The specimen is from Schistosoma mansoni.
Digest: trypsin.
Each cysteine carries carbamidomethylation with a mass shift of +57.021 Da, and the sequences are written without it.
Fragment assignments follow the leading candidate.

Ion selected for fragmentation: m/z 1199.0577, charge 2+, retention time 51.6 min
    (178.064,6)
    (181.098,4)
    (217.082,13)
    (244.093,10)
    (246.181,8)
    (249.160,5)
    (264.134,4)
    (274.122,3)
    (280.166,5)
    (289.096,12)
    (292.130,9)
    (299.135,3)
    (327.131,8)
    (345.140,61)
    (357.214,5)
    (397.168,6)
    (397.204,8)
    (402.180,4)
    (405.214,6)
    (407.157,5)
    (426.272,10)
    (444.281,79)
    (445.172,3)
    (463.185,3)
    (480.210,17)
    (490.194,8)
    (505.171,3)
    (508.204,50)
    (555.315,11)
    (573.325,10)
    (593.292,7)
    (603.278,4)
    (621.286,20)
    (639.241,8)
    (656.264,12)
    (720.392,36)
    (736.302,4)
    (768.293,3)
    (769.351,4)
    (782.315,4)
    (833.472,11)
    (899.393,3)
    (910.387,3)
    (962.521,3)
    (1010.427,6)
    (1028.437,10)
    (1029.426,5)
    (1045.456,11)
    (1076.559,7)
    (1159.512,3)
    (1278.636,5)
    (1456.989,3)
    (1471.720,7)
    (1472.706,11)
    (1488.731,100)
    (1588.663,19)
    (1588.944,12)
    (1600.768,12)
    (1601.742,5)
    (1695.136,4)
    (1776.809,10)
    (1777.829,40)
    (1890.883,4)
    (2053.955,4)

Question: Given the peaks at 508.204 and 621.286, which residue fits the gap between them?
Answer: The separation is 113.082, consistent with leucine or isoleucine (L/I) at residue mass 113.084.

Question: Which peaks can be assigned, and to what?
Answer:
ion	m/z
y13	1488.731
y4	444.281
b3	345.140
b4	508.204
y6	720.392
b5	621.286
a4	480.210
b2	217.082
CQ internal	289.096
PNSNNE internal	656.264
y7	833.472
y5-H2O	555.315
y4-H2O	426.272
DQ internal	244.093
y15	1776.809
y5	573.325
QY internal	292.130
y2	246.181
b4-H2O	490.194
b3-H2O	327.131
a5	593.292
y9	1076.559
QYI internal	405.214
DQY internal	407.157
b5-H2O	603.278
QY-CO internal	264.134
ICQ internal	402.180
PNS internal	299.135
y8	962.521
IC internal	274.122

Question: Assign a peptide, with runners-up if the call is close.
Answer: TDQYICQPNSNNEIFEPTVK
Estimated confidence: 99%

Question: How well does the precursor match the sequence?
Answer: The calculated value is m/z 1199.0550, and the resulting error is +2.3 ppm.

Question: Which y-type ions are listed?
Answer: y2, y4, y5, y6, y7, y8, y9, y13 and y15.

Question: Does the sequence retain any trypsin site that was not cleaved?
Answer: No missed sites.